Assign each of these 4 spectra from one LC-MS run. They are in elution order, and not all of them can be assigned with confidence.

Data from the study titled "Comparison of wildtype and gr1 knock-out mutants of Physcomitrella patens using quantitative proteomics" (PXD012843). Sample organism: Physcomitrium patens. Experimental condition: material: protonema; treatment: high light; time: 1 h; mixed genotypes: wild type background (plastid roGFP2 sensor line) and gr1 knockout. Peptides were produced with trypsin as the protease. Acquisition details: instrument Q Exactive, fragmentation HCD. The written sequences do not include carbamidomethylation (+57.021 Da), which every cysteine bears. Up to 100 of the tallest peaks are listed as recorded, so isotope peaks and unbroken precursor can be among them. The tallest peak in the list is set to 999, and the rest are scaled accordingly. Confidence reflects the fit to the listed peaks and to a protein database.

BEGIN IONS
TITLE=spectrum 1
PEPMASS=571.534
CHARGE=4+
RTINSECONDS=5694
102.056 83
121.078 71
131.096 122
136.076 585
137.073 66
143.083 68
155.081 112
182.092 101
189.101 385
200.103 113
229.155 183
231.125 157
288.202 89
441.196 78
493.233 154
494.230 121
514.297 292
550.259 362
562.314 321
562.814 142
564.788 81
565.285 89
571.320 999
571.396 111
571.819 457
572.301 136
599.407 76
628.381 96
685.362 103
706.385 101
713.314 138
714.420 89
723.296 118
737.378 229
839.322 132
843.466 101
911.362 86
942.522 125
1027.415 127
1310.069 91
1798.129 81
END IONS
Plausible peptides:
1. YKAEGHDTIILAGAEYGSGSSR at M+1, low, 60%
Matched peaks:
102.056	imm(E)
136.076	imm(Y)
200.103	internal AGA
493.233	y5
550.259	y6
564.788	b10++
565.285	b10++ isotope
685.362	b13++
713.314	y7

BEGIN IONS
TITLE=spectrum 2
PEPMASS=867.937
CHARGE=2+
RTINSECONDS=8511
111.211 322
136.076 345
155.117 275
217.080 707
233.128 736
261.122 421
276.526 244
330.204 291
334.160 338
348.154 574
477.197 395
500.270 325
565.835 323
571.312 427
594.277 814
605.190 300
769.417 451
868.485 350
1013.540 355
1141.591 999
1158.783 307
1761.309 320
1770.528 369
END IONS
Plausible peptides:
1. KEEIAPTPFQPYSEV, high, 90%
Matched peaks:
136.076	imm(Y)
217.080	internal SE
233.128	internal PY-CO
261.122	internal PY
334.160	y3
348.154	internal PYS
477.197	internal PYSE
500.270	b4
571.312	b5
594.277	y5
769.417	b7
1013.540	b9
1141.591	b10

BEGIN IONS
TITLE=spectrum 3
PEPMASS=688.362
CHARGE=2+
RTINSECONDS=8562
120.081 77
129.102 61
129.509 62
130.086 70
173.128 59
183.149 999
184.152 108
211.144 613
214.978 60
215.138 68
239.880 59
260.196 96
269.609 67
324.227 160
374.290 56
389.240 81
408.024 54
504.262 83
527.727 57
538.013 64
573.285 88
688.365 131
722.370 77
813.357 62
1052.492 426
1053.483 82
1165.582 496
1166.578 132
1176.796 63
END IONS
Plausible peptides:
1. PILSDQAFDELK, very high, 99%
Matched peaks:
120.081	imm(F)
129.102	y1-H2O
130.086	y1-NH3
183.149	a2
184.152	a2 isotope
211.144	b2
260.196	y2
324.227	b3
389.240	y3
504.262	y4
722.370	y6
1052.492	y9
1165.582	y10
1166.578	y10 isotope

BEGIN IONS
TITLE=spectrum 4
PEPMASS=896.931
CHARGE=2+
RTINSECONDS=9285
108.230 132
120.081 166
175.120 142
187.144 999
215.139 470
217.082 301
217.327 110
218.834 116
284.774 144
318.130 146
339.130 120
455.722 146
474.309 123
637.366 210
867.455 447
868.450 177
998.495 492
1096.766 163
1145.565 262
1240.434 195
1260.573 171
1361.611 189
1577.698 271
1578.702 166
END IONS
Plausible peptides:
1. TLSETDFMTEYVVTR at M+1, very high, 99%
Matched peaks:
120.081	imm(F)
175.120	y1
187.144	a2
215.139	b2
217.082	internal SE
318.130	internal SET
637.366	y5
867.455	y7
868.450	y7 isotope
998.495	y8
1145.565	y9
1577.698	y13
1578.702	y13 isotope